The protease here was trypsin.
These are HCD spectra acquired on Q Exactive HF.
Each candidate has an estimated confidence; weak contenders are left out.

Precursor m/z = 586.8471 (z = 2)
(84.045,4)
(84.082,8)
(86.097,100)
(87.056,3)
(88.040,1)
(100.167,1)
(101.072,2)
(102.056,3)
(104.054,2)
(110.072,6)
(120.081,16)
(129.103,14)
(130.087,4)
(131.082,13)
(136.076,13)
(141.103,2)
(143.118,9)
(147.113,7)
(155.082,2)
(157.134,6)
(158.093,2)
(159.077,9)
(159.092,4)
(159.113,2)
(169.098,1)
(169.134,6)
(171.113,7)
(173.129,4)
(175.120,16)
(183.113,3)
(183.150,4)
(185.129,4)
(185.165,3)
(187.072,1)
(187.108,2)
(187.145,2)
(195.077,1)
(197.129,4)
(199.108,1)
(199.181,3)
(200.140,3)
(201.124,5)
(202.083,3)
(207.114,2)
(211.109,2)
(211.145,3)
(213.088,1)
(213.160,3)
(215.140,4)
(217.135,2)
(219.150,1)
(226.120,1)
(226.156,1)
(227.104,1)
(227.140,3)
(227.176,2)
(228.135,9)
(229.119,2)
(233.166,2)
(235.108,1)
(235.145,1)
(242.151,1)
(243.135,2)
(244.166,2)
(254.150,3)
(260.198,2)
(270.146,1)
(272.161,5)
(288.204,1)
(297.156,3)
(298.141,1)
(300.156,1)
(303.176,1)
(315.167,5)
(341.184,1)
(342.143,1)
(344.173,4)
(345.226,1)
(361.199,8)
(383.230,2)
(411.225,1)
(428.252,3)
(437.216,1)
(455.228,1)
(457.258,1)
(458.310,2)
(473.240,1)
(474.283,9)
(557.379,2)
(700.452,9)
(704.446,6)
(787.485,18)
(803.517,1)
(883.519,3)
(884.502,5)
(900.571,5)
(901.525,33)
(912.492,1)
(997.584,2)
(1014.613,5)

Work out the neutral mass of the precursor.
The neutral mass is 1171.680 Da, from (m/z − 1.00728) × 2.

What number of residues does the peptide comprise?
It contains 10 residues.

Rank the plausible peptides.
SAINSLLIWR (0.99)

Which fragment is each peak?
175.120: y1, 361.199: y2, 474.283: y3, 700.452: y5, 787.485: y6, 901.525: y7, 1014.613: y8, 159.077: b2, 272.161: b3, 473.240: b5, 158.093: y1-NH3, 344.173: y2-NH3, 457.258: y3-NH3, 883.519: y7-H2O, 884.502: y7-NH3, 997.584: y8-NH3, 254.150: b3-H2O, 455.228: b5-H2O, 131.082: a2, 244.166: a3, 157.134: int(AI-CO), 173.129: int(SL-CO), 183.113: int(SL-H2O), 185.129: int(AI), 199.181: int(LL-CO), 200.140: int(IN-CO), 201.124: int(SL), 202.083: int(NS), 227.176: int(LL), 228.135: int(IN), 297.156: int(INS-H2O), 315.167: int(INS), 428.252: int(INSL), 86.097: immonium L/I, 87.056: immonium N, 159.092: immonium W